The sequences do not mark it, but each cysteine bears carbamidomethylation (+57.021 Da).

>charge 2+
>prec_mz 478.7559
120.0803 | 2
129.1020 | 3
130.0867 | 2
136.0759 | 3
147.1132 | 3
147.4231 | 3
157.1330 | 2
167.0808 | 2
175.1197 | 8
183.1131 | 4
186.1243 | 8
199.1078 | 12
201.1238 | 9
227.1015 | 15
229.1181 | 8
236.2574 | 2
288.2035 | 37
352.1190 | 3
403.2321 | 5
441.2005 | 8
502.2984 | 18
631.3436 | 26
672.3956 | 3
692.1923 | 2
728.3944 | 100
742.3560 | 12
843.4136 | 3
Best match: LDPEVDLR (0.99)
Mods: none | Molecular formula: C41H69N11O15 | Explained intensity: 82% | Backbone bonds with an ion: 7 of 7 | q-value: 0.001
Ions assigned: 728.3944 -> y6, 288.2035 -> y2, 631.3436 -> y5, 502.2984 -> y4, 227.1015 -> internal PE, 199.1078 -> internal PE-CO, 201.1238 -> a2, 441.2005 -> internal DPEV, 229.1181 -> b2, 175.1197 -> y1, 403.2321 -> y3, 843.4136 -> y7

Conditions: The study's record names Spodoptera frugiperda and Trichoplusia ni. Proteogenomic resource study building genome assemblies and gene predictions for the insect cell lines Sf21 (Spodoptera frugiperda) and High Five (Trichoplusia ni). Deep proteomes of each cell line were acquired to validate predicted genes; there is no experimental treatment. Conditions of this sample: strain: High Five; material: cells; extract: tryptic peptides, high pH reversed-phase prefractionated; method: MaxQuant Andromeda peak list, HCD FTMS. Protease for the digest: trypsin. These are deconvoluted peaks, so an ion of higher charge, the precursor included, can appear at its 1+ m/z.